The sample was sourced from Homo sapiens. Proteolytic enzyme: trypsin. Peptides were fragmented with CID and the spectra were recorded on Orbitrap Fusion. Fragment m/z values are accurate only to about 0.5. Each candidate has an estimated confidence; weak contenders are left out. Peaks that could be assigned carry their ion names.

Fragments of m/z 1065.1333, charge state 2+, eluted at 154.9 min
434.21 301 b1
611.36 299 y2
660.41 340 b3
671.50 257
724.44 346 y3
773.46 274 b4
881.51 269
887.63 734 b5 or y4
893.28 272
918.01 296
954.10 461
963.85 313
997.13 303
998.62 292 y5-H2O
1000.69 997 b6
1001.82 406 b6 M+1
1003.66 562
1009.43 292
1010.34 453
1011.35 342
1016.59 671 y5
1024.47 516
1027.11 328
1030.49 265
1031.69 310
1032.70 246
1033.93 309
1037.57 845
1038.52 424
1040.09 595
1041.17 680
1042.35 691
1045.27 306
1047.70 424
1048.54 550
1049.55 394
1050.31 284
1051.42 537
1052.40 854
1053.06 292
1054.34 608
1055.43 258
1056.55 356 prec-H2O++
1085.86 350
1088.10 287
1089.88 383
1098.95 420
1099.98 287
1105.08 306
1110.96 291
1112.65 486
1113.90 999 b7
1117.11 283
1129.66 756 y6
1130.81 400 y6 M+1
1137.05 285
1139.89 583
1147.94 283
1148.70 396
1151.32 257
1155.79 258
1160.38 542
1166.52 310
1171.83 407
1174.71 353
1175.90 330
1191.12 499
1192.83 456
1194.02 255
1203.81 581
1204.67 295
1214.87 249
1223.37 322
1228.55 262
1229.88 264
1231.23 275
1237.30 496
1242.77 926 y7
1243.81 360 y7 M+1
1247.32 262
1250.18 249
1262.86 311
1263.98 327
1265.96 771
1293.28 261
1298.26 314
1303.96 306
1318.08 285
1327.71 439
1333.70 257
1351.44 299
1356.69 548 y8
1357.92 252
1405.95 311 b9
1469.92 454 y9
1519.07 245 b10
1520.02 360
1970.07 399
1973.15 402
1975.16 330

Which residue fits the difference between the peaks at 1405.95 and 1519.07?
The separation is 113.12, consistent with leucine or isoleucine (L/I) at residue mass 113.08.

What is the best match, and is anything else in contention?
(tmtpro)-ELLLNLIEYLC(cam)K(tmtpro)
Assignment confidence: confident, 99%

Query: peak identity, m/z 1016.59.
The identity of the m/z 1016.59 peak is y5: the last 5 residues (EYLCK), charge 1+.